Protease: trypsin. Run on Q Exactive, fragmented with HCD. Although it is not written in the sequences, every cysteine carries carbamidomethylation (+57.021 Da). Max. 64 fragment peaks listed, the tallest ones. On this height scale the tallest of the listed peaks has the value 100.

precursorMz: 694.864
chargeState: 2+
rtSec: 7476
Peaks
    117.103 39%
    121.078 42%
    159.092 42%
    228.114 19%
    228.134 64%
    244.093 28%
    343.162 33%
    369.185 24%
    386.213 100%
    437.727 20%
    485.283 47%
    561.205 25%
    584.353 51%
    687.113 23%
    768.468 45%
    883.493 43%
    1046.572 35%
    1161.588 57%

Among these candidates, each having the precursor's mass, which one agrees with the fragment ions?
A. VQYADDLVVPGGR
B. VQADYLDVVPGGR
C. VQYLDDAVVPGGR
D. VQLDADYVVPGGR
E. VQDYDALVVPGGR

Answer: E
Matched b and y fragment ions: 5 for A, 5 for B, 5 for C, 5 for D and 9 for E.

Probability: 0.99
Fragment assignments: {"b2": 228.134, "int. QD": 244.093, "b3": 343.162, "y4-17": 369.185, "y4": 386.213, "y5": 485.283, "y6": 584.353, "y8": 768.468, "y9": 883.493, "y10": 1046.572, "y11": 1161.588}